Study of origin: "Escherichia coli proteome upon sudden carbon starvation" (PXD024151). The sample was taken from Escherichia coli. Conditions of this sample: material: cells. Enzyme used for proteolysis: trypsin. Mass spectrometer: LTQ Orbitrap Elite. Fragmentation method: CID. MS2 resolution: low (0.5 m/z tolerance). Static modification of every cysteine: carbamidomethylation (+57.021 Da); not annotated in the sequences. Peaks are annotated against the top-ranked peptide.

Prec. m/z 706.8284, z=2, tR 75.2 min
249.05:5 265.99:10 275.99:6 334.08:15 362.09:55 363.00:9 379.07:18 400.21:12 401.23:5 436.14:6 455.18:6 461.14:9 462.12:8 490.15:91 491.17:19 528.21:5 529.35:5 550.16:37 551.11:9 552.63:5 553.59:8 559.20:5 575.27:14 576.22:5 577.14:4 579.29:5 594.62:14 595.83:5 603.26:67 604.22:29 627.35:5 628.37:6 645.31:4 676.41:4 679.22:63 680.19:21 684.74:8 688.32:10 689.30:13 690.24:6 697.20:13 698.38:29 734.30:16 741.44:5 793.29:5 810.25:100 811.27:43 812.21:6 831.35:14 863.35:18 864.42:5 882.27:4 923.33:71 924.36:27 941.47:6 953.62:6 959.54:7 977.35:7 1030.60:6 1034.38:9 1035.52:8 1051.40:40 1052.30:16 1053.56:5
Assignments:
275.99 → y2
436.14 → y3
550.16 → y4
679.22 → y5
810.25 → y6
923.33 → y7
1051.40 → y8
594.62 → y9++
362.09 → b3
490.15 → b4
603.26 → b5
734.30 → b6
863.35 → b7
977.35 → b8
793.29 → y6-NH3
1034.38 → y8-NH3
334.08 → a3
575.27 → a5
363.00 → b3 M+1
491.17 → b4 M+1
551.11 → y4 M+1
604.22 → b5 M+1
680.19 → y5 M+1
811.27 → y6 M+1
864.42 → b7 M+1
924.36 → y7 M+1
1035.52 → y8-NH3 M+1
1052.30 → y8 M+1
Shortlist: {"(pyro)-QIHQLMENCTR": "99%"}
Elemental formula: C57H93N19O19S2
Protein match: DNA polymerase I (polA, P00582)